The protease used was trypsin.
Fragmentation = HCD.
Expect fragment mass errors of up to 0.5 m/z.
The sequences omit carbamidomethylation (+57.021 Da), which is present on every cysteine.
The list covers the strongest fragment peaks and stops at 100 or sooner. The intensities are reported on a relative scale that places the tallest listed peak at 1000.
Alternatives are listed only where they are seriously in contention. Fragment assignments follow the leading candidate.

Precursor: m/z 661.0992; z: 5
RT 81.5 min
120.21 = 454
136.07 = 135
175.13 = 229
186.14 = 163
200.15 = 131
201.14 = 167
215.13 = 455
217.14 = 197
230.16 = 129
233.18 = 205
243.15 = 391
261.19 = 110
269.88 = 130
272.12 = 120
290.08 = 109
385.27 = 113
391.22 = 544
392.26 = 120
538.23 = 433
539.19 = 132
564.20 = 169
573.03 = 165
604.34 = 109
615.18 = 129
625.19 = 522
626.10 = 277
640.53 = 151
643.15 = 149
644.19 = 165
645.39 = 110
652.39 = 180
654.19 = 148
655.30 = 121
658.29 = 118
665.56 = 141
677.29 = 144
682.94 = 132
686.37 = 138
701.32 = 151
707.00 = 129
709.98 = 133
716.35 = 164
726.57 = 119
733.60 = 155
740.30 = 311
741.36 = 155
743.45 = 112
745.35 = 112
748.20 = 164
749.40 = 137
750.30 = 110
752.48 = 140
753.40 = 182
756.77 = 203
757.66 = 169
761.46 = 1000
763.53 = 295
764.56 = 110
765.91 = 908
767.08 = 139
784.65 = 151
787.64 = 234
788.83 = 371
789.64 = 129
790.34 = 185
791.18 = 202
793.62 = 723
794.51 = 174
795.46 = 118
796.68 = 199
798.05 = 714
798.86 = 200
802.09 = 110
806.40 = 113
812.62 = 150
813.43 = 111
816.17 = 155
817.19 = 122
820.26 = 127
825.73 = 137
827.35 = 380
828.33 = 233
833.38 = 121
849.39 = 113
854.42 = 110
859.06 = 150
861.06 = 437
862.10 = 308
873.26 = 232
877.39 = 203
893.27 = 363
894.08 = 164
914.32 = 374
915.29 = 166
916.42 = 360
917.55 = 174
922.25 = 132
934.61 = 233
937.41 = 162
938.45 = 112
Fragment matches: 175.13: y1; 290.08: y2; 391.22: y3; 538.23: y4; 625.19: y5; 740.30: y6; 827.35: y7; 914.32: y8; 793.62: y14^2; 243.15: b2; 859.06: b14^2; 916.42: b15^2; 893.27: b23^3; 272.12: y2-H2O; 215.13: a2; 120.21: F immonium; 136.07: Y immonium; 392.26: y3+i; 539.19: y4+i; 626.10: y5+i; 741.36: y6+i; 828.33: y7+i; 915.29: y8+i
Ranking:
1) LEEEALHEYREDSN[Deamidated]DKISEVSSDSFTDR | more likely than not